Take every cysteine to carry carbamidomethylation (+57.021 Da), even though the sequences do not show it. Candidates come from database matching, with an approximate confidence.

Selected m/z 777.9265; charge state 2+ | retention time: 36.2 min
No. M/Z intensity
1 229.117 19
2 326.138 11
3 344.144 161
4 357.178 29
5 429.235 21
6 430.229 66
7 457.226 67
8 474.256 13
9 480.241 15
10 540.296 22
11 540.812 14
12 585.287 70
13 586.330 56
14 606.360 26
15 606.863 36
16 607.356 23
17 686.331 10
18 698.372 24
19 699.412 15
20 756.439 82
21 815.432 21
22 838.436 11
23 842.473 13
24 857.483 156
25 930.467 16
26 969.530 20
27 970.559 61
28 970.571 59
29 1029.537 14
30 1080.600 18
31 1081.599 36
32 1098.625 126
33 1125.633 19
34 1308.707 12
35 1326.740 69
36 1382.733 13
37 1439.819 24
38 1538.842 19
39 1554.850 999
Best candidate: DIDIQITGLRPGEK (prob. 0.99)
Mods: none; Formula: C67H115N19O23; Precursor mass error: -1.8 ppm; Source protein: UDP-N-acetylglucosamine 4,6-dehydratase/UDP-D-quinovosamine 4-dehydrogenase (CCNA_03316, A0A0H3CEK5); Location: 538-551; Species: Caulobacter vibrioides; Precursor neutral mass: 1553.838 Da; Residues the ladder does not order: P11-K14
Peak labels: 229.117: b(2); 326.138: b(3)-H2O; 344.144: b(3); 357.178: int DIQ; 429.235: a(4); 430.229: y(4); 457.226: b(4); 540.812: y(10)-H2O++; 585.287: b(5); 586.330: y(5); 606.360: y(11)++; 606.863: y(11)++ M+1; 698.372: b(6); 699.412: y(6); 756.439: y(7); 838.436: b(8)-H2O; 857.483: y(8); 969.530: b(9); 970.571: y(9); 1080.600: y(10)-H2O; 1081.599: y(10)-NH3; 1098.625: y(10); 1125.633: b(10); 1308.707: y(12)-H2O; 1326.740: y(12); 1439.819: y(13); 1554.850: prec

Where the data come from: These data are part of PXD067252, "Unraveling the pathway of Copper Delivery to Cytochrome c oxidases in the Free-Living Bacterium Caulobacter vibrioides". The sample originates from Caulobacter vibrioides NA1000. The digesting enzyme was trypsin. These spectra were measured on timsTOF Pro.